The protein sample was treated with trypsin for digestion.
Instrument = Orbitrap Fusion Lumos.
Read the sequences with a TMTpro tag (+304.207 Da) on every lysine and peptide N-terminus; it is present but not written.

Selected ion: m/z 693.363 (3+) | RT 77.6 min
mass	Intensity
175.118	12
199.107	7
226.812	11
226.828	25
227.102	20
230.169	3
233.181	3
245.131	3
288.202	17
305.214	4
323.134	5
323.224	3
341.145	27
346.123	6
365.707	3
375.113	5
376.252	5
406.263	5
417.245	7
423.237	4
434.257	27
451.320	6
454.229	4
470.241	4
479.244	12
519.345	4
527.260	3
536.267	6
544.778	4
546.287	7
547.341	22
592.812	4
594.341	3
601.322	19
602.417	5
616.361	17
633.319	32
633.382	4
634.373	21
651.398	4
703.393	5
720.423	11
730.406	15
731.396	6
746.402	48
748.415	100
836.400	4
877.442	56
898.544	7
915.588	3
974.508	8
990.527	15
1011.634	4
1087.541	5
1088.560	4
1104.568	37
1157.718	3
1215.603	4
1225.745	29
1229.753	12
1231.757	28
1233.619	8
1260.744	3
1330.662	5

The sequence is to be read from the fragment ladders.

The precursor m/z of 693.363 at charge 3+ translates to a neutral mass of 2077.067 Da.

y series, read from the C-terminus, starting from water plus a proton (19.018):
y1 175.118: +156.100 = R
y2 288.202: +113.084 = L/I
y3 417.245: +129.043 = E
y4 546.287: +129.042 = E
y5 633.319: +87.032 = S
y6 746.402: +113.083 = L/I
y7 877.442: +131.040 = M
y8 990.527: +113.085 = L/I
y9 1104.568: +114.041 = N
y10 1233.619: +129.051 = E
y11 1330.662: +97.043 = P
The whole peptide (MH+) lies 747.41 above the last y ion, matching residues left unassigned

We read the b series from the N-terminus, starting from a proton (1.007):
b1 434.257: +433.250 = E with the terminal +304.21
b2 547.341: +113.084 = L/I
b3 634.373: +87.032 = S
b4 748.415: +114.042 = N
b6 974.508: +226.093 = a gap that could be E + P
b7 1088.560: +114.052 = N

The assignment is EISNPENLMLSEELR, and calculation gives its mass as 2077.069 Da. Telling L from I takes more than these masses.

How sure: 0.99
Labelled peaks:
y1+ 175.118
y2+ 288.202
y3+ 417.245
y4+ 546.287
y5+ 633.319
y6+ 746.402
y7+ 877.442
y8+ 990.527
y9+ 1104.568
y10+ 1233.619
y11+ 1330.662
b1+ 434.257
b2+ 547.341
b3+ 634.373
b4+ 748.415
b6+ 974.508
b7+ 1088.560
y9-NH3+ 1087.541
y10-H2O+ 1215.603
b3-H2O+ 616.361
b4-H2O+ 730.406
a1+ 406.263
a2+ 519.345
a4+ 720.423
int. PE-CO 199.107
int. PE 227.102
int. LM 245.131
int. NPE-H2O 323.134
int. NPE 341.145
int. SEE 346.123
int. PENL 454.229
cleaved tag 305.214